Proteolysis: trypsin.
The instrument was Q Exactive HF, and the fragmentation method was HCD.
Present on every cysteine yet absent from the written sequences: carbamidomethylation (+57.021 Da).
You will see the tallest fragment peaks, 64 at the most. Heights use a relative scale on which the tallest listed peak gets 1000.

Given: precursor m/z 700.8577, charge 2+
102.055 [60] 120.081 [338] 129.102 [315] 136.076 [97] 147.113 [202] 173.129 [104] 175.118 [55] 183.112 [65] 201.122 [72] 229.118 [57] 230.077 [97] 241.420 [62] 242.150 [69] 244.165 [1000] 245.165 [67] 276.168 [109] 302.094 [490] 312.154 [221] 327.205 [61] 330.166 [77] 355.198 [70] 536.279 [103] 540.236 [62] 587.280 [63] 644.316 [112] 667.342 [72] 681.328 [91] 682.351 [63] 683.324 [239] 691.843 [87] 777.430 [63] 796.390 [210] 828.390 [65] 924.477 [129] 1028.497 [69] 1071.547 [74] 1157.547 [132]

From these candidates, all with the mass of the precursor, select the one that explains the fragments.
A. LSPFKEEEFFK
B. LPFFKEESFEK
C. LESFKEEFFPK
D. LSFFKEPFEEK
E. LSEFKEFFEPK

Candidate E. Looking at matched b and y ions, we get 4 for A, 2 for B, 10 for C, 3 for D and 12 for E.

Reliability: 99%
Ions assigned: 147.113: y1, 244.165: y2, 667.342: y5, 796.390: y6, 924.477: y7, 1071.547: y8, 536.279: y8 2+, 644.316: y10 2+, 201.122: b2, 330.166: b3, 1028.497: b8, 1157.547: b9, 129.102: y1-H2O, 355.198: y3-H2O, 183.112: b2-H2O, 312.154: b3-H2O, 173.129: a2, 691.843: parent-H2O 2+, 276.168: internal FK, 102.055: immonium E, 120.081: immonium F